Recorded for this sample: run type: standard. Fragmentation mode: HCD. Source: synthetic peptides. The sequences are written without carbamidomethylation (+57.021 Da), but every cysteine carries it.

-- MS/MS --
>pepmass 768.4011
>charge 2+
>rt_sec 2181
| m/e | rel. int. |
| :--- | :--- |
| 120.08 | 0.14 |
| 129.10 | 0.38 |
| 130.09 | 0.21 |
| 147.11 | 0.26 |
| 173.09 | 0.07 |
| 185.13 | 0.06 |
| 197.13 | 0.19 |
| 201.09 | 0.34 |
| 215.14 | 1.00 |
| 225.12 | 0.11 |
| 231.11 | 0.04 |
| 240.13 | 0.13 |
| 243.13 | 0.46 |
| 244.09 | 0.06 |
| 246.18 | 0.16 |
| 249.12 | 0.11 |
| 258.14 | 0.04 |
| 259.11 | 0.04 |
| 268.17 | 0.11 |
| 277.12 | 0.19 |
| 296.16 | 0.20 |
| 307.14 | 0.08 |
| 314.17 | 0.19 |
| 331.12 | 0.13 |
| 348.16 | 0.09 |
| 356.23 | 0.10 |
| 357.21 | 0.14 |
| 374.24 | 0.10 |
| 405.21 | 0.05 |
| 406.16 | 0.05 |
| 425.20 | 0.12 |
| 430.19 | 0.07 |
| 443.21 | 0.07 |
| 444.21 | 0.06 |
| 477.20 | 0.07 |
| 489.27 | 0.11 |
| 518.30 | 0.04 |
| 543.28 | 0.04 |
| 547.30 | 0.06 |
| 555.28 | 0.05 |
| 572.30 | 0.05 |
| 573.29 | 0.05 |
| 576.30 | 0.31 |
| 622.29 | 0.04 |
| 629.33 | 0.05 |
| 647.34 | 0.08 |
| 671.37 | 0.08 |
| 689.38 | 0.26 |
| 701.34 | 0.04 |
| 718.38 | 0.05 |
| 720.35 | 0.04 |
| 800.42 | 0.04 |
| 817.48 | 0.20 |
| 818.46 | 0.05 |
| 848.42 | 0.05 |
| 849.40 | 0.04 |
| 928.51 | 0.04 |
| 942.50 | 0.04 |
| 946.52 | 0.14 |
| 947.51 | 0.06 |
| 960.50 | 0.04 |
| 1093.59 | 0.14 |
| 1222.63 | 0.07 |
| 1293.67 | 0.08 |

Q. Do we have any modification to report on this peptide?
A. None.

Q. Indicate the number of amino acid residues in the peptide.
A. 13 amino acid residues.

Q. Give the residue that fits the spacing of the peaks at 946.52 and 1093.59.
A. The match is phenylalanine (F): gap 147.07, residue mass 147.07.

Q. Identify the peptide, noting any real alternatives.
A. ELAEFEKLSDQVK - very strong, 99%

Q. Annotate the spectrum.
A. 147.11 y1 | 246.18 y2 | 374.24 y3 | 489.27 y4 | 576.30 y5 | 689.38 y6 | 817.48 y7 | 946.52 y8 | 1093.59 y9 | 547.30 y9^2 | 1222.63 y10 | 1293.67 y11 | 647.34 y11^2 | 243.13 b2 | 314.17 b3 | 443.21 b4 | 960.50 b8 | 129.10 y1-H2O | 130.09 y1-NH3 | 356.23 y3-H2O | 357.21 y3-NH3 | 671.37 y6-H2O | 928.51 y8-H2O | 225.12 b2-H2O | 296.16 b3-H2O | 425.20 b4-H2O | 942.50 b8-H2O | 215.14 a2 | 173.09 int(AE-CO) | 185.13 int(LA) | 201.09 int(AE) | 240.13 int(EK-H2O) | 244.09 int(DQ) | 249.12 int(EF-CO) | 258.14 int(EK) | 277.12 int(EF) | 331.12 int(SDQ) | 348.16 int(AEF) | 405.21 int(FEK) | 406.16 int(EFE) | 430.19 int(SDQV) | 444.21 int(LSDQ) | 477.20 int(AEFE) | 518.30 int(FEKL) | 120.08 imm F

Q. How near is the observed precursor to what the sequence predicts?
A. Calculation gives m/z 768.4012, hence an error of -0.2 ppm.

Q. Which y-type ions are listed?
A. y1, y2, y3, y4, y5, y6, y7, y8, y9, y10 and y11.

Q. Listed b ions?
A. b2, b3, b4 and b8.